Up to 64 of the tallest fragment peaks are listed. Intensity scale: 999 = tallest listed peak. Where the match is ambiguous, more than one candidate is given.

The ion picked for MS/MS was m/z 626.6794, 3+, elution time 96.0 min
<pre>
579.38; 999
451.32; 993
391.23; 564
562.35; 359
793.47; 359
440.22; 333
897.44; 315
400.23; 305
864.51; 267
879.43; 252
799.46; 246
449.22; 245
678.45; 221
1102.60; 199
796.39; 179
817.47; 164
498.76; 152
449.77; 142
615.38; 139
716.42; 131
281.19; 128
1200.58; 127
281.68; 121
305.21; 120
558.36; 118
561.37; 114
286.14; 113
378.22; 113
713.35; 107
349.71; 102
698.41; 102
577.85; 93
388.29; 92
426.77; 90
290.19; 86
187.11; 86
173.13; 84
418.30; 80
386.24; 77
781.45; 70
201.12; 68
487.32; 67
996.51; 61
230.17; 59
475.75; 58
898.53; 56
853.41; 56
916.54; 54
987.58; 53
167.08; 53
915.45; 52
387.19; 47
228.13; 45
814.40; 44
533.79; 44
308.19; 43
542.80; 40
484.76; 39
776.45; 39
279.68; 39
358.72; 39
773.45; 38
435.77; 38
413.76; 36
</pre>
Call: [+304.2071]-LS[+79.9663]AGTTVADVQK[+304.2071]
Confidence: confident, 98%
PTMs: a TMTpro tag on the N-terminus, phosphorylation on S2 and a TMTpro tag on K12
Molecular formula: C66[13C]14H139N16[15N]4O28P
Error: +0.4 ppm
Explained intensity: 61%
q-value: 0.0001
Stretches of unproven order: S2-G4
Marked peaks:
<pre>
579.38; 999 "y2"
451.32; 993 "y1"
391.23; 564 "none"
562.35; 359 "y2-17"
793.47; 359 "y4"
440.22; 333 "none"
897.44; 315 "b6-18"
400.23; 305 "none"
864.51; 267 "y5"
879.43; 252 "none"
799.46; 246 "none"
449.22; 245 "none"
678.45; 221 "y3"
1102.60; 199 "b9-98"
796.39; 179 "b5-18"
817.47; 164 "b6-98"
498.76; 152 "none"
449.77; 142 "none"
615.38; 139 "b4-98"
716.42; 131 "b5-98"
281.19; 128 "none"
1200.58; 127 "b9"
281.68; 121 "y2-17^2"
305.21; 120 "tag ion"
558.36; 118 "b3-98"
561.37; 114 "y2-18"
286.14; 113 "int(VAD)"
378.22; 113 "none"
713.35; 107 "b4"
349.71; 102 "none"
698.41; 102 "none"
577.85; 93 "none"
388.29; 92 "none"
426.77; 90 "none"
290.19; 86 "y2^2"
187.11; 86 "none"
173.13; 84 "int(TV-28)"
418.30; 80 "b1"
386.24; 77 "none"
781.45; 70 "none"
201.12; 68 "int(TV)"
487.32; 67 "b2-98"
996.51; 61 "b7-18"
230.17; 59 "none"
475.75; 58 "none"
898.53; 56 "none"
853.41; 56 "none"
916.54; 54 "b7-98"
987.58; 53 "b8-98"
167.08; 53 "none"
915.45; 52 "b6"
387.19; 47 "int(TVAD)"
228.13; 45 "int(VQ)"
814.40; 44 "b5"
533.79; 44 "none"
308.19; 43 "none"
542.80; 40 "none"
484.76; 39 "none"
776.45; 39 "y4-17"
279.68; 39 "none"
358.72; 39 "none"
773.45; 38 "none"
435.77; 38 "none"
413.76; 36 "none"
</pre>

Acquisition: Experimental condition: fraction: 1. The peptides come from proteins digested with trypsin. Dissociation method: HCD.